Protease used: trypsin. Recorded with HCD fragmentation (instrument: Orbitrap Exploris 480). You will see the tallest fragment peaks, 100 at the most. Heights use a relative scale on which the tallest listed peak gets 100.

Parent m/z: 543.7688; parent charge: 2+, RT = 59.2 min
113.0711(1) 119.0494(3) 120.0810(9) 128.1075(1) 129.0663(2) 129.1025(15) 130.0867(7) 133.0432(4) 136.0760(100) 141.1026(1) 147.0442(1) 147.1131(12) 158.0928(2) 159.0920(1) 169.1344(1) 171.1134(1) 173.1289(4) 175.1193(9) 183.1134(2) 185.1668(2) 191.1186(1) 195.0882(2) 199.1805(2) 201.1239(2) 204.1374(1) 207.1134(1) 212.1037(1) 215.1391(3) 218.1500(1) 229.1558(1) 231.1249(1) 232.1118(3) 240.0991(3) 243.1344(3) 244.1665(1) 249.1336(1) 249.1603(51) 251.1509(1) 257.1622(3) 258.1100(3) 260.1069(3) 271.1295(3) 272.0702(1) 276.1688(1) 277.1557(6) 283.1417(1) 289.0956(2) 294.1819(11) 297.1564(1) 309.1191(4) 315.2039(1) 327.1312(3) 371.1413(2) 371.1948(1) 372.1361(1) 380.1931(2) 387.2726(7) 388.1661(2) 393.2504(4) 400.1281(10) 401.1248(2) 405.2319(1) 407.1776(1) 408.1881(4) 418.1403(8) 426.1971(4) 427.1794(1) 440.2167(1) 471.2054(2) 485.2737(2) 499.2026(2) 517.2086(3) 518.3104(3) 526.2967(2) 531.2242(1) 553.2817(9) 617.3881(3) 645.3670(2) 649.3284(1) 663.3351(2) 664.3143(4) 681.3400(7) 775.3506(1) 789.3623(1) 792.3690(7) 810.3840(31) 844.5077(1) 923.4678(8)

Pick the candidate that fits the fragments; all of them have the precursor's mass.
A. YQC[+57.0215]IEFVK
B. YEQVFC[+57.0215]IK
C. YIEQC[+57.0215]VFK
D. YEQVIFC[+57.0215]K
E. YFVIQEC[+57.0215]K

Choice C, YIEQC[+57.0215]VFK. Ion types: b and y; matched: 3 for A, 2 for B, 8 for C, 2 for D and 2 for E.

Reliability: 99%
Interpreted peaks: [(120.0810, "immonium F"), (129.1025, "y1-H2O"), (130.0867, "y1-NH3"), (133.0432, "immonium C(cam)"), (136.0760, "immonium Y"), (147.1131, "y1"), (215.1391, "int. IE-CO"), (232.1118, "int. C[+57.0215]V-CO"), (240.0991, "int. EQ-H2O"), (243.1344, "int. IE"), (249.1603, "a2"), (258.1100, "int. EQ"), (260.1069, "int. C[+57.0215]V"), (276.1688, "y2-H2O"), (277.1557, "b2"), (289.0956, "int. QC[+57.0215]"), (294.1819, "y2"), (371.1948, "int. IEQ"), (388.1661, "int. QC[+57.0215]V"), (393.2504, "y3"), (400.1281, "int. EQC[+57.0215]-H2O"), (407.1776, "int. C[+57.0215]VF"), (418.1403, "int. EQC[+57.0215]"), (517.2086, "int. EQC[+57.0215]V"), (531.2242, "int. IEQC[+57.0215]"), (553.2817, "y4"), (664.3143, "y5-NH3"), (681.3400, "y5"), (775.3506, "b6-H2O"), (792.3690, "y6-H2O"), (810.3840, "y6"), (923.4678, "y7")]